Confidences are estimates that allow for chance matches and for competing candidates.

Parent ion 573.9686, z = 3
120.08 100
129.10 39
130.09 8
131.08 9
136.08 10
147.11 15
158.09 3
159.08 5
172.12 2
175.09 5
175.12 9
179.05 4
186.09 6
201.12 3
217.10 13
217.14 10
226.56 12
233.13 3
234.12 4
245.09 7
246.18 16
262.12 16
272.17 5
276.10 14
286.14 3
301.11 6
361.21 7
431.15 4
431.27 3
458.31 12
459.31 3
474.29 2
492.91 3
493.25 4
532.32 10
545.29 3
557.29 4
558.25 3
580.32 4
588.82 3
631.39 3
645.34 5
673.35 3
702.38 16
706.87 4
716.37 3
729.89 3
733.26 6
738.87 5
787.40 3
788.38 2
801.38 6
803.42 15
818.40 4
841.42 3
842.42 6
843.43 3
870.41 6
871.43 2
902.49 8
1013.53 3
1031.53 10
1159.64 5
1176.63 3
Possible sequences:
1. FNADIKEVTGGNIDVK | firm, 99%
Mods: none | Molecular formula: C75H122N20O26 | Precursor error: +0.0 ppm | Matched intensity: 61% | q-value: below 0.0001 | Source protein: Flagellin (Ferpe_1849, H9UEF6) | Organism: Fervidobacterium pennivorans | Observed mass: 1718.884 Da | Order taken from the database: F1-N2, A3-I5, G10-N12
Peak assignments:
y1 +K: 147.11
y2 +V: 246.18
y3 +D: 361.21
y4 +I: 474.29
y7 +GGN: 702.38
y8 +T: 803.42
y9 +V: 902.49
y10 +E: 1031.53
y11^2+ +K: 580.32
y14^2+ +ADI: 729.89
b2 +FN: 262.12
b7: 818.40
y1-18: 129.10
y1-17: 130.09
y10-18: 1013.53
b2-17: 245.09
b4-17: 431.15
b7-17: 801.38
a2: 234.12
TG-28 internal: 131.08
NA-28 internal: 158.09
TG internal: 159.08
NA internal: 186.09
VT internal: 201.12
NAD internal: 301.11
immonium F: 120.08

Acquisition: The sample was prepared from Fervidobacterium pennivorans DSM 9078. Recorded for this sample: strain: DSM 9078; genome: CP003260. Protein cleavage by trypsin. Spectrometer: Orbitrap Exploris 480.